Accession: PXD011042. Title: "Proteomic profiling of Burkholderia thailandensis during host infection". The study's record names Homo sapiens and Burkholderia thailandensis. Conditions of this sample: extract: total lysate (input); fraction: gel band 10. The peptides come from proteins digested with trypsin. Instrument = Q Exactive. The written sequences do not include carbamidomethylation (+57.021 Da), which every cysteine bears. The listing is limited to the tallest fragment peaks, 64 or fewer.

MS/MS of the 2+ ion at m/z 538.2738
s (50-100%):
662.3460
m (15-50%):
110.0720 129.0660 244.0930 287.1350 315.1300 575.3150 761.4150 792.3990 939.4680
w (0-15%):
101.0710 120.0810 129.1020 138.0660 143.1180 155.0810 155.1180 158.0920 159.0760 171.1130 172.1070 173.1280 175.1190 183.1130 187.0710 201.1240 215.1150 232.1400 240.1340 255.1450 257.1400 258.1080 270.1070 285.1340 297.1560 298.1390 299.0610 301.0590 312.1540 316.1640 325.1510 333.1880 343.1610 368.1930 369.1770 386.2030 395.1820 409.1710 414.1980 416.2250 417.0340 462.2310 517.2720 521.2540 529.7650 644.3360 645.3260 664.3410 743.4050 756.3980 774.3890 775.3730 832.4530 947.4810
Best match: GADAVSLETGR (almost certain, 99%)
Mods: none
Calculated monoisotopic mass: 1074.5306 Da
Bonds covered: 9 of 10
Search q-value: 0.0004
Protein match: Lipoprotein (C7S16_6322, A0AAW9CP18)
Residues the ladder does not order: G1-A2
Annotation: a2 (101.07); b2 (129.07); internal-AV-CO (143.12); y1-NH3 (158.09); internal-TG (159.08); internal-AV (171.11); internal-SL-CO (173.13); y1 (175.12); internal-SL-H2O (183.11); internal-AD (187.07); internal-SL (201.12); y2-NH3 (215.12); y2 (232.14); b3 (244.09); internal-ADA (258.11); a4 (287.14); b4 (315.13); y3-NH3 (316.16); y3 (333.19); a5 (386.20); b5 (414.20); y4 (462.23); precursor-NH3(2+) (529.77); y5 (575.32); y6-H2O (644.34); y6-NH3 (645.33); y6 (662.35); y7-H2O (743.41); y7 (761.42); y8 (832.45); y9 (947.48)